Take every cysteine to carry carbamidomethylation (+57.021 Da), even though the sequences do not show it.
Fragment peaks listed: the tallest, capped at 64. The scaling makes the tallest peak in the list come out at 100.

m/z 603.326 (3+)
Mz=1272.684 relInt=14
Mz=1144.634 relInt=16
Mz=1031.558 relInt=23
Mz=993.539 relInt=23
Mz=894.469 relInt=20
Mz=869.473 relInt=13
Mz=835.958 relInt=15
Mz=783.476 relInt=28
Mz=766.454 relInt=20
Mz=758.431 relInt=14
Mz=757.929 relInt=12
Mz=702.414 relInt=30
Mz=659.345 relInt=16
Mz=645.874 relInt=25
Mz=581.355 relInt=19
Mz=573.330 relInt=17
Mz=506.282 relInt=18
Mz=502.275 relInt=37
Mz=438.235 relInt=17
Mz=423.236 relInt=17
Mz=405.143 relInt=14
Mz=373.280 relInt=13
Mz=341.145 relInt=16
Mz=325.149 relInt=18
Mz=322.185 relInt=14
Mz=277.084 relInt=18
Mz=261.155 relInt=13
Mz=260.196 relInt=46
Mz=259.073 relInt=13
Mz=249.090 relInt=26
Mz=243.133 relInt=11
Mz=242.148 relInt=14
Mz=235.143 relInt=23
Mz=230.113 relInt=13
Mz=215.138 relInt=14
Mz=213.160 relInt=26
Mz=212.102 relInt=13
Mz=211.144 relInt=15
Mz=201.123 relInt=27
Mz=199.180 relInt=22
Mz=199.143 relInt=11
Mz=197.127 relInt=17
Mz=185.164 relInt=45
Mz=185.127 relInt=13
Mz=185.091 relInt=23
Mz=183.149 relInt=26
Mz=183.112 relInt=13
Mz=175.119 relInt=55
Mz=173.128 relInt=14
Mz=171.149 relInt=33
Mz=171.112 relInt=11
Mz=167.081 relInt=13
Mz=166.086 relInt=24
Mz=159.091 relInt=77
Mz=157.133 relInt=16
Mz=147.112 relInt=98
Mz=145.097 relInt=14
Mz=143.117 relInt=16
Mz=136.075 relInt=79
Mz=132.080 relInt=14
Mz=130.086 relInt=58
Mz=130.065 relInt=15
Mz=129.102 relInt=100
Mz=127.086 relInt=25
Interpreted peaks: 147.112 y1, 260.196 y2, 373.280 y3, 581.355 y10^2, 645.874 y11^2, 702.414 y12^2, 277.084 b2, 405.143 b3, 129.102 y1-H2O, 130.086 y1-NH3, 757.929 y13-NH3^2, 259.073 b2-H2O, 341.145 b3-CH4SO, 249.090 a2, 758.431 y13-NH3^2 iso1
Best match: M[Oxidation]EQLELFRGDTVLIK
Certainty: 0.99
Formula: C80H134N20O25S; Calculated mass: 1806.9550 Da; Intensity explained: 32%; Backbone bonds with an ion: 7 of 14; From protein: Cell division cycle protein 48 (hCdc48, B5Y3R0); Position in protein: 44-58; Protein's organism: Phaeodactylum tricornutum; Observed mass: 1806.956 Da

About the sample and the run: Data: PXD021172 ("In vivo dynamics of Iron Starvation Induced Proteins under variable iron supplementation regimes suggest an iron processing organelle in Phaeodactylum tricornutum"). Source organism: Phaeodactylum tricornutum. Experimental condition: material: cells. Enzymatic digestion was performed using trypsin. The peptides were measured on Q Exactive Plus.